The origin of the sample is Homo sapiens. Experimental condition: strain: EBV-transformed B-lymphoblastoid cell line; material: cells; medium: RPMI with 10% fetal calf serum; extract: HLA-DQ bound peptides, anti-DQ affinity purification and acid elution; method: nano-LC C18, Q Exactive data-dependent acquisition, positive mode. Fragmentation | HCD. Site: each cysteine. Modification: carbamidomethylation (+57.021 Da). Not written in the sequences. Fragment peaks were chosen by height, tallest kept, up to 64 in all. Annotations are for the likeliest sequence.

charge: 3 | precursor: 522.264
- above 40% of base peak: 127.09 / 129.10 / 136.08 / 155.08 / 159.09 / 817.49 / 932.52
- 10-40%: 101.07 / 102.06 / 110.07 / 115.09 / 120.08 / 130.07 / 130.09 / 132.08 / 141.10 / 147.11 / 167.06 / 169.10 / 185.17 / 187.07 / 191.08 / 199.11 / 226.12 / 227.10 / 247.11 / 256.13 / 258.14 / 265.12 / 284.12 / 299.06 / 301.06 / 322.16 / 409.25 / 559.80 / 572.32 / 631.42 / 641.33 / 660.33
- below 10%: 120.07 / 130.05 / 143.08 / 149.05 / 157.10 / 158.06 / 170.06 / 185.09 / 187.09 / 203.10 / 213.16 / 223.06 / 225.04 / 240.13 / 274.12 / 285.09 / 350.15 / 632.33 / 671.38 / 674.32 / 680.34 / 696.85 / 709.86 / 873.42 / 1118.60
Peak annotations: Imm-E 102.06, a2 127.09, y1-H2O 129.10, y1-NH3 130.09, Imm-Y 136.08, y1 147.11, b2 155.08, Imm-W 159.09, internal-GE 187.07, internal-PE-CO 199.11, internal-PE 227.10, a3 256.13, b3 284.12, internal-YW-CO 322.16, internal-YW 350.15, y7++ 409.25, y9++ 559.80, y5 631.42, y10-H2O++ 632.33, y10++ 641.33, y11-H2O++ 696.85, y7 817.49, y8 932.52, y9 1118.60
Leading candidate: GPEYWDGETRKVK
Confidence: 0.99
Modifications: none
Formula: C70H105N19O22
Explained intensity: 61%
Backbone bonds with an ion: 7 of 12
Observed mass: 1563.770 Da
Stretches of unproven order: G1-P2, G7-E8, T9-V12